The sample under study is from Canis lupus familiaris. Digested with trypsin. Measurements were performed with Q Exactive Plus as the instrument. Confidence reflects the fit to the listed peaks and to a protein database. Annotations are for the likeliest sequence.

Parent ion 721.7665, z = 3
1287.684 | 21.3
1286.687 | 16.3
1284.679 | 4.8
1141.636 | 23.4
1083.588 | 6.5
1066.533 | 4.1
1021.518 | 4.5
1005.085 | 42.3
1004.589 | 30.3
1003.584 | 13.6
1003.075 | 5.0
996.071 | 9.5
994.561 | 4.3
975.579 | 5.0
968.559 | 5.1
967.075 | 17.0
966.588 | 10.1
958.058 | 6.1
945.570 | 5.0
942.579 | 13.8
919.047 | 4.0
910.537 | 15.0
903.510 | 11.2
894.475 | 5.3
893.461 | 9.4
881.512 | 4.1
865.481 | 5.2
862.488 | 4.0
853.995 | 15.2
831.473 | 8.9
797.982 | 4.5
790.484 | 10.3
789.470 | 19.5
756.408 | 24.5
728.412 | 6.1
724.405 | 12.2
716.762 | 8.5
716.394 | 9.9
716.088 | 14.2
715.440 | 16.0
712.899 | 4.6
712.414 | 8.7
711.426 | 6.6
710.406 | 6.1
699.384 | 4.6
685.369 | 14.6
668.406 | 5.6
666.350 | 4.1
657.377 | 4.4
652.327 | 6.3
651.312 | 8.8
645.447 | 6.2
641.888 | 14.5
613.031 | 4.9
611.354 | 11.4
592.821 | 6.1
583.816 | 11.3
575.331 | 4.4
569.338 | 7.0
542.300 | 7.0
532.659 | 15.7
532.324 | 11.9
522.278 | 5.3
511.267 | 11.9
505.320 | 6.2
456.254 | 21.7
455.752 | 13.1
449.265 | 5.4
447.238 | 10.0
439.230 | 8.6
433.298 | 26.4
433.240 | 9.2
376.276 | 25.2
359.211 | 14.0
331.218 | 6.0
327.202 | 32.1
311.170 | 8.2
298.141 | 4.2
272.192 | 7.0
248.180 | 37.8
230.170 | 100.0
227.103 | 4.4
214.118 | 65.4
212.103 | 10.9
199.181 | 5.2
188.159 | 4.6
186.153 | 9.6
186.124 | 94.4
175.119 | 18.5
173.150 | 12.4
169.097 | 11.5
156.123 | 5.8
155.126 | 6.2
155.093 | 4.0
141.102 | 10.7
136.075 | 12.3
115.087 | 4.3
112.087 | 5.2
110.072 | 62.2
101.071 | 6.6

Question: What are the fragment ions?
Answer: 112.087 Imm-R-17; 186.124 a2; 214.118 b2; 230.170 tag ion; 298.141 int(PEA); 327.202 b3; 376.276 y1; 433.298 y2; 611.354 b11^2; 613.031 y15^3; 641.888 y10^2; 645.447 y4; 711.426 y11-17^2; 716.088 prec-17^3; 724.405 b13^2; 789.470 y13-17^2; 797.982 y13^2; 853.995 y14-17^2; 881.512 b8; 910.537 y15-17^2; 919.047 y15^2; 942.579 y7; 966.588 y16-18^2; 967.075 y16-17^2; 975.579 y16^2

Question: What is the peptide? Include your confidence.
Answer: NVLLEGVRPSRPEALVGK[TMT6plex] 99%